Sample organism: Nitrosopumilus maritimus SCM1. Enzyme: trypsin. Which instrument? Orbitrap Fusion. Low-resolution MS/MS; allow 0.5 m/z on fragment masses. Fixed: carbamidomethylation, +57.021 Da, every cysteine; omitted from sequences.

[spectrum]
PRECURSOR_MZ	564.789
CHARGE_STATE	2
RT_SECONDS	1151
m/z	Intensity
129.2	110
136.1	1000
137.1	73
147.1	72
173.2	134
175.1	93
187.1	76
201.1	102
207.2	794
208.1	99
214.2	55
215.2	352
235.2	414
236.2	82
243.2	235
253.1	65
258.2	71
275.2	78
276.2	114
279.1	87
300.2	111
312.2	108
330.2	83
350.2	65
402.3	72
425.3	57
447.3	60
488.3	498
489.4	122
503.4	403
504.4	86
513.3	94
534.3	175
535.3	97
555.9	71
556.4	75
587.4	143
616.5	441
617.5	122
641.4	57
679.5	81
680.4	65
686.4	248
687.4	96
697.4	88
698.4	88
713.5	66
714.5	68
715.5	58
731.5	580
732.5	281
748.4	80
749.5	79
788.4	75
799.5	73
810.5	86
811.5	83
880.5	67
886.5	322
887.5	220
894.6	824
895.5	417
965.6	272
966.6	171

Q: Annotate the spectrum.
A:
m/z 175.1: y1
m/z 207.2: a2
m/z 235.2: b2
m/z 402.3: y3
m/z 503.4: y4
m/z 504.4: y4 13C
m/z 513.3: b4
m/z 555.9: p-H2O(2+)
m/z 616.5: y5
m/z 617.5: y5 13C
m/z 713.5: y6-H2O
m/z 714.5: y6-NH3
m/z 731.5: y6
m/z 732.5: y6 13C
m/z 894.6: y7
m/z 895.5: y7 13C
m/z 965.6: y8
m/z 966.6: y8 13C

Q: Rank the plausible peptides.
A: YAYDITQVR (confidence 0.99)

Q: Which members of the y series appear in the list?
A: y1, y3, y4, y5, y6, y7 and y8.

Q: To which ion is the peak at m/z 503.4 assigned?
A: The ion y4 gives the peak at m/z 503.4; it corresponds to the last 4 residues (TQVR), charge 1+.

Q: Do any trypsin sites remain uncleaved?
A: Missed sites: 0.

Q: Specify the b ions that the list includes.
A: b2 and b4.